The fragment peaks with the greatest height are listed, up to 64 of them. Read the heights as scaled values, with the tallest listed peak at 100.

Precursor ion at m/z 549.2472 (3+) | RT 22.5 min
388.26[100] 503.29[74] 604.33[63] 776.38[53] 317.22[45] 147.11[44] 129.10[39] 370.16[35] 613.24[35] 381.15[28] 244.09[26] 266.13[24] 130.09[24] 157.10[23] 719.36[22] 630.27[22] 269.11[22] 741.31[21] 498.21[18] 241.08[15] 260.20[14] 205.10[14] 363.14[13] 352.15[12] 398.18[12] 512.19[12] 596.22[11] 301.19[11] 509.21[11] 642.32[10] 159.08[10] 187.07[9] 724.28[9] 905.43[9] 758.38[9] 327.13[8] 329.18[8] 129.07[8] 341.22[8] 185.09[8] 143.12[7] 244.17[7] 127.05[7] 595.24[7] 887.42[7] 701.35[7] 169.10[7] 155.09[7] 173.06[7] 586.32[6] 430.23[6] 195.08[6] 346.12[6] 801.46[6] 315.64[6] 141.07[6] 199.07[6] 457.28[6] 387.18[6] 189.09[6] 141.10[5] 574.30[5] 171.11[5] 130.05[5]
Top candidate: TMHQDQEGDTDAGLK
Match confidence: confident, 99%
Not ruled out: none close
Precursor mass error: +9.0 ppm | Share of listed intensity explained: 80% | Protein match: Microtubule-associated protein tau (MAPT, P10636) | Specificity: one end was not made by the enzyme
Fragment assignments:
388.26 y4+
503.29 y5+
604.33 y6+
776.38 y8+
317.22 y3+
147.11 y1+
129.10 y1-H2O+
370.16 b3+
613.24 b5+
381.15 internal HQD
244.09 internal QD
266.13 internal HQ
130.09 y1-NH3+
719.36 y7+
630.27 y12-NH3++
269.11 internal MH
741.31 b6+
498.21 b4+
260.20 y2+
205.10 a2+
352.15 b3-H2O+
512.19 internal MHQD
596.22 b5-NH3+
509.21 internal HQDQ
159.08 internal EG-CO
187.07 internal EG
724.28 b6-NH3+
905.43 y9+
758.38 y8-H2O+
129.07 internal AG
143.12 internal GL-CO
595.24 b5-H2O+
887.42 y9-H2O+
701.35 y7-H2O+
173.06 internal GD
586.32 y6-H2O+
171.11 internal GL

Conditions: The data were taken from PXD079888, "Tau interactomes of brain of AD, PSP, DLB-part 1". The sample under study is from Homo sapiens. Cleaved with trypsin. The spectra come from Q Exactive, and fragmentation was by HCD.